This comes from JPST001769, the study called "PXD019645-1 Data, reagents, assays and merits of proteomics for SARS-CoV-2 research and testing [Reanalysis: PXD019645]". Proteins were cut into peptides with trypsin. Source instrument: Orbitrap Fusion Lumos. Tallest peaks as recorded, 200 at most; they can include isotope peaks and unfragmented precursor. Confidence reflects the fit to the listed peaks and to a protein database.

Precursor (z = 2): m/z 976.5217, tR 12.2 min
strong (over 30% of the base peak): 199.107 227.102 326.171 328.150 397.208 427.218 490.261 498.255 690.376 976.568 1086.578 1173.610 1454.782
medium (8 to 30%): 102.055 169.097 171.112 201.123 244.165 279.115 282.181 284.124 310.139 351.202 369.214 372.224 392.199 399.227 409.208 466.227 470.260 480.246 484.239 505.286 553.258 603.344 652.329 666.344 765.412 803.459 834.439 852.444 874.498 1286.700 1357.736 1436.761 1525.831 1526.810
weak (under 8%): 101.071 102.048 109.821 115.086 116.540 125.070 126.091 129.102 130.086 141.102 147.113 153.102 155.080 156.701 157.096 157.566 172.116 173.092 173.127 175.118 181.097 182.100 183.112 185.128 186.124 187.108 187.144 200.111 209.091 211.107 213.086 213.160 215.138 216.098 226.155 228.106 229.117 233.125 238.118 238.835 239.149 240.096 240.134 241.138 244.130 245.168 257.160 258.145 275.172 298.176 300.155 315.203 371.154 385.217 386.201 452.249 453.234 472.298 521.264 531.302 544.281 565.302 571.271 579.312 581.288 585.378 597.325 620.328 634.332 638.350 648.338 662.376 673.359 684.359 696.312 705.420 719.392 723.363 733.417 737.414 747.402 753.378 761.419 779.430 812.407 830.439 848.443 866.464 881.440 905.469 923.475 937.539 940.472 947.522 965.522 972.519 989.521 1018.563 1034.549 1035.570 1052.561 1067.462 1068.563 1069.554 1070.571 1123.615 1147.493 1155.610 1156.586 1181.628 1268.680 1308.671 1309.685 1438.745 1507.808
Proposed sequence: TPEVAPALSPDALSISQQK
Certainty: 99%
Modifications: none | Precursor error: +1.3 ppm | Explained intensity: 72% | Backbone bonds with an ion: 16 of 18 | Measured neutral mass: 1951.029 Da
Annotated peaks: 101.07 = imm. Q, 102.06 = imm. E, 129.10 = y1-H2O, 130.09 = y1-NH3, 141.10 = AP-CO internal, 147.11 = y1, 169.10 = AP internal, 171.11 = a2, 172.12 = a2 13C, 173.13 = LS-CO internal, 181.10 = b2-H2O, 182.10 = b2-H2O 13C, 183.11 = LS-H2O internal, 185.13 = AL internal, 199.11 = b2, 200.11 = b2 13C, 201.12 = LS internal, 209.09 = PE-H2O internal, 211.11 = EV-H2O internal, 213.09 = PD internal, 216.10 = SQ internal, 227.10 = PE internal, 228.11 = PE internal 13C, 229.12 = EV internal, 240.13 = APA internal, 241.14 = APA internal 13C, 257.16 = y2-H2O, 258.15 = y2-NH3, 275.17 = y2, 282.18 = PAL internal, 284.12 = PDA internal, 298.18 = LSP internal, 300.16 = a3, 310.14 = b3-H2O, 326.17 = PEV internal, 328.15 = b3, 369.21 = PALS internal, 371.15 = SPDA internal, 385.22 = y3-H2O, 386.20 = y3-NH3, 397.21 = PEVA internal, 409.21 = b4-H2O, 427.22 = b4, 470.26 = a5, 480.25 = b5-H2O, 484.24 = PDALS internal, 490.26 = y4, 498.26 = b5, 581.29 = PALSPD internal, 597.33 = PDALSI internal, 603.34 = y5, 638.35 = a7, 648.34 = b7-H2O, 666.34 = b7, 690.38 = y6, 761.42 = b8-H2O, 779.43 = b8, 803.46 = y7, 848.44 = b9-H2O, 866.46 = b9, 874.50 = y8, 989.52 = y9, 1068.56 = y10-H2O, 1069.55 = y10-NH3, 1086.58 = y10, 1156.59 = y11-NH3, 1173.61 = y11, 1268.68 = y12-H2O, 1286.70 = y12, 1357.74 = y13, 1436.76 = y14-H2O, 1454.78 = y14, 1507.81 = y15-H2O, 1525.83 = y15